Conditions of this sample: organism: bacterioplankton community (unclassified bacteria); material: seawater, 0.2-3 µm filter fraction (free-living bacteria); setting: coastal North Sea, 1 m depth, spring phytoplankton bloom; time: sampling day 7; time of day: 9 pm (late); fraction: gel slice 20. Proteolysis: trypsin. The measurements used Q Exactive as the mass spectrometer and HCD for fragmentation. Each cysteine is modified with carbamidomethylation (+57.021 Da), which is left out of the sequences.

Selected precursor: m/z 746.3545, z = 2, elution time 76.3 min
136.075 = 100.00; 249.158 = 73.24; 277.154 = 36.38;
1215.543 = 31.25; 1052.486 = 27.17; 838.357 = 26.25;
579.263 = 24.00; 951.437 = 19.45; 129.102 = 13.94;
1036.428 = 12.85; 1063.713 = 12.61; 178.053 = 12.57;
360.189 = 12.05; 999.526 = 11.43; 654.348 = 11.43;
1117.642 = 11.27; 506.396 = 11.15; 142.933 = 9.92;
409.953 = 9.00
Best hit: YLYTLCVTDSEK (prob. 90%)
Mods: only the fixed ones
Elemental formula: C66H102N14O23S
Error: -1.2 ppm
Intensity explained: 78%
Bond coverage: 5 of 11
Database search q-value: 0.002
Stretches of unproven order: Y1-L2, C6-V7, T8-K12
Peak assignments: y1-H2O (129.102), imm. Y (136.075), a2 (249.158), b2 (277.154), y5 (579.263), b5 (654.348), y7 (838.357), y8 (951.437), y9 (1052.486), y10 (1215.543)